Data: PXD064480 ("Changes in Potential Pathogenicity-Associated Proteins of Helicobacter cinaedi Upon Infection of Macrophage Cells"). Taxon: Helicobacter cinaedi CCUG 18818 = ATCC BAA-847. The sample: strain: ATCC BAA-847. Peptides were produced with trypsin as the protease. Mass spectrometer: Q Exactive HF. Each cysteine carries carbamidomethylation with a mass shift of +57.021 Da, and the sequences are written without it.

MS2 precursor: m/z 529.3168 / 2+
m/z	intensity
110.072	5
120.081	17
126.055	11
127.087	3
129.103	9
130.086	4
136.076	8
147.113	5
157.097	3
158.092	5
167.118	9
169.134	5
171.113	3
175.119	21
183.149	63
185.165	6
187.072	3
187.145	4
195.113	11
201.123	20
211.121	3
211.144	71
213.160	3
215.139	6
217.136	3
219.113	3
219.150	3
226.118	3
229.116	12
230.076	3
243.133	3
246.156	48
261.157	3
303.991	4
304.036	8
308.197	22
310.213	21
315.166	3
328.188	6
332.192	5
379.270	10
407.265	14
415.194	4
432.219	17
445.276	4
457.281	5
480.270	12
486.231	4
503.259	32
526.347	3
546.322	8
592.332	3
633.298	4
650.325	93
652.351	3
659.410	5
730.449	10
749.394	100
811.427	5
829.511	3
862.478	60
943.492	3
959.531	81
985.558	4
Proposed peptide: DLVAITLQGK
Confidence: 0.90
Modified residues: none
Cleavages seen: 7 of 9
Order taken from the database: D1-L2, Q8-G9
What each peak is:
- 147.11: y1
- 332.19: y3
- 445.28: y4
- 546.32: y5
- 659.41: y6
- 730.45: y7
- 829.51: y8
- 229.12: b2
- 328.19: b3
- 129.10: y1-H2O
- 130.09: y1-NH3
- 315.17: y3-NH3
- 201.12: a2